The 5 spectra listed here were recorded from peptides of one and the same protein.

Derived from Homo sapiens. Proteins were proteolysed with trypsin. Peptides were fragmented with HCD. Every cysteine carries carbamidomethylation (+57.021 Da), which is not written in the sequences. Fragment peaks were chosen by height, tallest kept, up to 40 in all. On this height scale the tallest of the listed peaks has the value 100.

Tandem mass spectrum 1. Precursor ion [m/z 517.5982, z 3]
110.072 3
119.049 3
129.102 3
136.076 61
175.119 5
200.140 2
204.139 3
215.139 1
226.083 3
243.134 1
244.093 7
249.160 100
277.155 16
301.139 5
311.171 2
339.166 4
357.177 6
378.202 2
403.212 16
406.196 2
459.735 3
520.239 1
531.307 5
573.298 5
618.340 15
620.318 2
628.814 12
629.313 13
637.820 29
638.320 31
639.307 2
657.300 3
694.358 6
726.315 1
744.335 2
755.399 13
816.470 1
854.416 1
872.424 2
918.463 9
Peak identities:
y1	175.12
y3	403.21
y4	531.31
y5	618.34
y6	755.40
y6(2+)	378.20
y7	918.46
y7(2+)	459.74
y9(2+)	573.30
y10(2+)	637.82
y11(2+)	694.36
b2	277.16
b3	406.20
b4	520.24
y10-H2O(2+)	628.81
a2	249.16
internal IE-CO	215.14
internal EN-H2O	226.08
internal IE	243.13
internal EN	244.09
internal IEN-H2O	339.17
internal IEN	357.18
imm H	110.07
imm Y	136.08
y10-H2O(2+) M+1	629.31
y10(2+) M+1	638.32
Top candidate: YIENIYHSKPMR, probability 99%

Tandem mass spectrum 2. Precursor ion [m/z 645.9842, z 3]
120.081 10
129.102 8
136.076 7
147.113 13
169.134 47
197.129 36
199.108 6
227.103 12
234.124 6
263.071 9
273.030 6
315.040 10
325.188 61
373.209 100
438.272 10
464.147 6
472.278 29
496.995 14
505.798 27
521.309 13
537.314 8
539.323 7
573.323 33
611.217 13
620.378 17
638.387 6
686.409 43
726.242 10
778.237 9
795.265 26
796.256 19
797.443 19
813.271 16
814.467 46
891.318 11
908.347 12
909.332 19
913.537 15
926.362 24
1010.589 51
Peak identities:
y1	147.11
y3	373.21
y4	472.28
y5	573.32
y6	686.41
y7	814.47
y8	913.54
y9	1010.59
y9(2+)	505.80
b2	263.07
b4	464.15
b5	611.22
b6	726.24
b7	813.27
b8	926.36
y1-H2O	129.10
y7-NH3	797.44
b7-H2O	795.27
b7-NH3	796.26
b8-H2O	908.35
b8-NH3	909.33
internal PV-CO	169.13
internal PV	197.13
internal PE-CO	199.11
internal PE	227.10
internal PVQ	325.19
internal LPVQ	438.27
internal PVQIT	539.32
internal PVQITV	638.39
imm F	120.08
Top candidate: M(ox)DSNFDSLPVQITVPEK, probability 99%

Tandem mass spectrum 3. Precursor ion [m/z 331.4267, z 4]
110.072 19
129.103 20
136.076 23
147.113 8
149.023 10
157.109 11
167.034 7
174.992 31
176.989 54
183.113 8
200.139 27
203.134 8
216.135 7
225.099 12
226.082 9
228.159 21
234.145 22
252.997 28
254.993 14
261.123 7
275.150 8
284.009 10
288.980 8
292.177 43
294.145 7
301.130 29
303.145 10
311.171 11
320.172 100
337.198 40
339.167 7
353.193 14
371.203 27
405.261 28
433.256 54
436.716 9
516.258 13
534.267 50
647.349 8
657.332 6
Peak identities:
y1	147.11
y2	234.15
y3	371.20
y4	534.27
y5	647.35
b2	320.17
b3	433.26
y1-H2O	129.10
y2-H2O	216.14
y3-H2O	353.19
y4-H2O	516.26
y7-H2O(2+)	436.72
b2-NH3	303.15
a2	292.18
a3	405.26
internal HS	225.10
internal YH	301.13
imm H	110.07
imm Y	136.08
Top candidate: RYIENIYHSK, probability 99%

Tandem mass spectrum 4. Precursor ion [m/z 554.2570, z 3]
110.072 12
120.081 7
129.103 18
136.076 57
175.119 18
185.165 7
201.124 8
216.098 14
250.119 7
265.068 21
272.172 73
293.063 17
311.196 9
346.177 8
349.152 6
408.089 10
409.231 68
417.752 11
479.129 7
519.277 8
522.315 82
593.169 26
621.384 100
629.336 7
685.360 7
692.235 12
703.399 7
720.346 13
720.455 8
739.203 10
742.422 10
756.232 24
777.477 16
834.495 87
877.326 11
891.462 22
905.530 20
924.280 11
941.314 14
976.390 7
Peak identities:
y1	175.12
y2	272.17
y3	409.23
y4	522.32
y5	621.38
y5(2+)	311.20
y6	720.46
y7	777.48
y8	834.50
y8(2+)	417.75
y9	905.53
b5	593.17
b6	756.23
b9	941.31
b6-NH3	739.20
b9-NH3	924.28
internal YAGG	349.15
imm H	110.07
imm Y	136.08
Top candidate: MCDAN(deam)YAGGVVLHPR, probability 99%

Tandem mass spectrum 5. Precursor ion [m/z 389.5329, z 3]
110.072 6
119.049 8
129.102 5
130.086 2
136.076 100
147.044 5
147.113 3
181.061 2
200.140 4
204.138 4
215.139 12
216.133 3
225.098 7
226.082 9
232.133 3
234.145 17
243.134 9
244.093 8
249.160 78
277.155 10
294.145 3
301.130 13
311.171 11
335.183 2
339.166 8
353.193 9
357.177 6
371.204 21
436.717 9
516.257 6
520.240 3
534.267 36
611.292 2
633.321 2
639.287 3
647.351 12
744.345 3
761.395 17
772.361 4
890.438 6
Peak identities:
y1	147.11
y2	234.15
y3	371.20
y4	534.27
y5	647.35
y6	761.40
y7	890.44
b2	277.16
b4	520.24
b5	633.32
y1-H2O	129.10
y1-NH3	130.09
y2-H2O	216.13
y3-H2O	353.19
y4-H2O	516.26
y7-H2O(2+)	436.72
a2	249.16
internal IE-CO	215.14
internal HS	225.10
internal EN-H2O	226.08
internal IE	243.13
internal EN	244.09
internal YH	301.13
internal IEN-H2O	339.17
internal IEN	357.18
imm H	110.07
imm Y	136.08
Top candidate: YIENIYHSK, probability 99%

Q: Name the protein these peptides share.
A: Disintegrin and metalloproteinase domain-containing protein 2 (ADAM2, Q99965).

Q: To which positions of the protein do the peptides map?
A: MDSNFDSLPVQITVPEK (16-32), MCDANYAGGVVLHPR (286-300), RYIENIYHSK (674-683), YIENIYHSK (675-683), YIENIYHSKPMR (675-686).

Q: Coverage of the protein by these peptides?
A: The covered part amounts to 45 of 735 residues (6%).